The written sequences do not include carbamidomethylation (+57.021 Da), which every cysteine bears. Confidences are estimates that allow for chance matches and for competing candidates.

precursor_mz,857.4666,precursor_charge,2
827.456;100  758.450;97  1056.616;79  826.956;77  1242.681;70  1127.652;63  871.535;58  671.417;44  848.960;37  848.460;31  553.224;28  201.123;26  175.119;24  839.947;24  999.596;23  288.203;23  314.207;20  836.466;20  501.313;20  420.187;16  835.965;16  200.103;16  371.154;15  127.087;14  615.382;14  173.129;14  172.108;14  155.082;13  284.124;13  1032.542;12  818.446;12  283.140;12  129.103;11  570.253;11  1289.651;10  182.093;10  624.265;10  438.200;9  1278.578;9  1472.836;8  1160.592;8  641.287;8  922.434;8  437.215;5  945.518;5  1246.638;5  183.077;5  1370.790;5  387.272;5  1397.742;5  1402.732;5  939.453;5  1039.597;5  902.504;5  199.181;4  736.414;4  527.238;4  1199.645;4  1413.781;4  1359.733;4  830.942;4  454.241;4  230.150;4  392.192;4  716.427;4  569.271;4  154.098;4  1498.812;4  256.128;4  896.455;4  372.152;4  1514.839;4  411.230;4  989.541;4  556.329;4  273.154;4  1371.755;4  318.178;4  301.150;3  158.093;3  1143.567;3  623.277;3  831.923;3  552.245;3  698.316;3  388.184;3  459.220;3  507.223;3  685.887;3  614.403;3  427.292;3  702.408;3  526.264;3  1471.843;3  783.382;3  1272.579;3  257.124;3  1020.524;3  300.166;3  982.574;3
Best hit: QATK(+43.01)DAGQISGLNVLR
Match probability: 0.99
PTMs: carbamylation on K4 | Calculated monoisotopic mass: 1712.9169 Da | Error: +1.0 ppm | Cleavages seen: 14 of 15 | Taxon: Homo sapiens | Residues whose order the peaks leave open: Q1-A2
Fragment assignments: y_7 at 758.450; y_10 at 1056.616; y_12 at 1242.681; y_11 at 1127.652; y_8 at 871.535; y_6 at 671.417; parent-17^2 at 848.960; parent-18^2 at 848.460; internal IS at 201.123; y_1 at 175.119; y_9 at 999.596; y_2 at 288.203; y_4 at 501.313; b_2 at 200.103; internal IS-28 at 173.129; a_2 at 172.108; b_3-17 at 284.124; b_3-18 at 283.140; b_5-17 at 570.253; b_2-18 at 182.093; b_6-17 at 641.287; b_2-17 at 183.077; y_3 at 387.272; b_9-17 at 939.453; y_10-17 at 1039.597; y_13 at 1413.781; b_4-18 at 454.241; b_5-18 at 569.271; internal DAGQ at 372.152; y_14 at 1514.839; a_3 at 273.154; b_3 at 301.150; y_1-17 at 158.093; b_7-17 at 698.316; internal TK(+43.01)D at 388.184; internal ATK(+43.01)D at 459.220; y_5 at 614.403; internal AGQ at 257.124; y_9-17 at 982.574

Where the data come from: Sample origin: Homo sapiens. Conditions of this sample: strain: LoVo. Proteins were proteolysed with trypsin. MS/MS fragmentation: HCD.